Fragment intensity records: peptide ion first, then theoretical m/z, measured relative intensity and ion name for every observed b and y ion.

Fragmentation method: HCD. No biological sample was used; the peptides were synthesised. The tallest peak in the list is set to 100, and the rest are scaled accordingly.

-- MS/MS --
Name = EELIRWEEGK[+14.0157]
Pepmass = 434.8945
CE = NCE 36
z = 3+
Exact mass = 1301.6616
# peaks
161.128/28 (y(1))
218.150/100 (y(2))
259.092/4 (b(2))
347.193/32 (y(3))
409.711/68 (y(6) 2+)
466.253/68 (y(7) 2+)
476.235/12 (y(4))
522.795/48 (y(8) 2+)
587.317/4 (y(9) 2+)
662.314/25 (y(5))
827.441/14 (b(6))

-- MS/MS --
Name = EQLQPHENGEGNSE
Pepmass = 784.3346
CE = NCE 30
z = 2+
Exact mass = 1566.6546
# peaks
148.060/15 (y(1))
235.092/61 (y(2))
258.108/77 (b(2))
349.135/6 (y(3))
371.193/22 (b(3))
406.157/4 (y(4))
499.251/13 (b(4))
535.213/9 (y(10) 2+)
592.221/4 (y(6))
667.292/5 (b(12) 2+)
706.264/5 (y(7))
710.808/7 (b(13) 2+)
733.363/8 (b(6))
862.405/7 (b(7))
972.365/15 (y(9))
976.448/7 (b(8))
1069.418/100 (y(10))
1162.512/19 (b(10))
1197.477/14 (y(11))
1219.534/12 (b(11))
1310.561/21 (y(12))
1333.577/13 (b(12))

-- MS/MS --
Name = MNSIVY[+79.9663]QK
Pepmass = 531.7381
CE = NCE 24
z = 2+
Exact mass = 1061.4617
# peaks
147.113/10 (y(1))
246.091/51 (b(2))
275.171/5 (y(2))
333.123/23 (b(3))
409.196/5 (y(6) 2+)
446.207/6 (b(4))
466.218/7 (y(7) 2+)
518.201/38 (y(3))
545.275/2 (b(5))
617.269/92 (y(4))
730.354/32 (y(5))
817.386/100 (y(6))
916.363/1 (b(7))
931.428/38 (y(7))